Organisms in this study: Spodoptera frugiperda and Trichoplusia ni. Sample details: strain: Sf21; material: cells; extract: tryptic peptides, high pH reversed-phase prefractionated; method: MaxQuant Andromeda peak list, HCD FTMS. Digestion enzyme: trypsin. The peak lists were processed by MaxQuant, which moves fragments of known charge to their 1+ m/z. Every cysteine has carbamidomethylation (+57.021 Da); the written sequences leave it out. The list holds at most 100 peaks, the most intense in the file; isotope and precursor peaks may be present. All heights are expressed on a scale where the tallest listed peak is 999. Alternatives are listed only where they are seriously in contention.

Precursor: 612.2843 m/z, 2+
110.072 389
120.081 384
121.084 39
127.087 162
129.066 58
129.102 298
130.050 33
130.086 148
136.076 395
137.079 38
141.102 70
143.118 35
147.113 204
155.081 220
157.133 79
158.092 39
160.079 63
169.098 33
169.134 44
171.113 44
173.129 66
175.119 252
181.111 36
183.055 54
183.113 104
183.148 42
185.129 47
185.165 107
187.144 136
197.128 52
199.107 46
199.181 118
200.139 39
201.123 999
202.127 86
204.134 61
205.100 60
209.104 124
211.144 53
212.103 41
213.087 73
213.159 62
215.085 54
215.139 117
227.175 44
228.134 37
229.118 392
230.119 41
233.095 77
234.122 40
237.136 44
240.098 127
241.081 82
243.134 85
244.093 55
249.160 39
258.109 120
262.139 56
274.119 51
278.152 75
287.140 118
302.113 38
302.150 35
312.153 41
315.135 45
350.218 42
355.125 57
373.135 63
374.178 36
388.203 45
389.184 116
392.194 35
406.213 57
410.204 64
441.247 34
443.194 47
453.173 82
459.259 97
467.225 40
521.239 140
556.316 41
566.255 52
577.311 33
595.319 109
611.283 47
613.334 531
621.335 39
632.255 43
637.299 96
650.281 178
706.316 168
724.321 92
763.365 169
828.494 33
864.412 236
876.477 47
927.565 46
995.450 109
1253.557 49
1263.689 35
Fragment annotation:
- 147.113: y1
- 278.152: y2
- 406.213: y3
- 521.239: y4
- 650.281: y5
- 763.365: y6
- 864.412: y7
- 995.450: y8
- 229.118: b2
- 129.102: y1-H2O
- 130.086: y1-NH3
- 388.203: y3-H2O
- 389.184: y3-NH3
- 443.194: b4-H2O
- 201.123: a2
- 355.125: EDQ-H2O internal
- 373.135: EDQ internal
- 459.259: LMTI internal
- 202.127: a2 iso1
- 230.119: b2 iso1
Proposed sequence: DLMTIEDQMK
P(correct): 99%
Runners-up: none found
PTMs: none
Chemical formula: C50H86N12O19S2
Theoretical neutral mass: 1222.5574 Da
Matched intensity: 34%
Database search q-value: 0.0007
Observed mass: 1222.554 Da